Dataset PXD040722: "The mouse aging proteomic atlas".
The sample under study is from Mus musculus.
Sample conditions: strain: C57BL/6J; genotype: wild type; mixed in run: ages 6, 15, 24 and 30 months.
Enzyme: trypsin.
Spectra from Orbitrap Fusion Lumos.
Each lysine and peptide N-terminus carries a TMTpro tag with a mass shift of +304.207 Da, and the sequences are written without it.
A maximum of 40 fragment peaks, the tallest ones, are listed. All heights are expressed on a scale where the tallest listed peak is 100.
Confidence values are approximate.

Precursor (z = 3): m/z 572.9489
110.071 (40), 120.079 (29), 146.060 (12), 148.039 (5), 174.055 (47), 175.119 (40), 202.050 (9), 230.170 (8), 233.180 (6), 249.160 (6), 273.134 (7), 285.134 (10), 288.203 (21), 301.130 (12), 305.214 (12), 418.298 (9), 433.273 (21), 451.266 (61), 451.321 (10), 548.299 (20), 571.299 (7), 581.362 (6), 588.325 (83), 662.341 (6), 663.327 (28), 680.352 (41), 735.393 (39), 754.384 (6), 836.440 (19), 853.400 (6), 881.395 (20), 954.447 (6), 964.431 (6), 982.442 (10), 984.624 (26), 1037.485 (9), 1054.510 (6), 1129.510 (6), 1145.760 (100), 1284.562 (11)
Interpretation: QDDW[Dioxidation]TFHYLR
Reliability: high
PTMs: dioxidation on W4; Formula: C72[13C]7H110N18[15N]2O23; Theoretical neutral mass: 1715.8228 Da; Explained intensity: 64%; Cleavages seen: 9 of 9; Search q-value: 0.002; Neutral mass: 1715.825 Da; Order not fixed by the main ion series: none
Fragment ions: y4 588.325, y3 451.266, y1 175.119, immonium H 110.071, y5 735.393, immonium F 120.079, b3 663.327, b1 433.273, y2 288.203, b4 881.395, b2 548.299, y6 836.440, internal HY 301.130, intact tag 305.214, y9 1284.562, b5 982.442, internal FH 285.134, y7-NH3 1037.485, internal HY-CO 273.134, y4-NH3 571.299, b5-H2O 964.431, a4 853.400, b6 1129.510, a5 954.447, y7 1054.510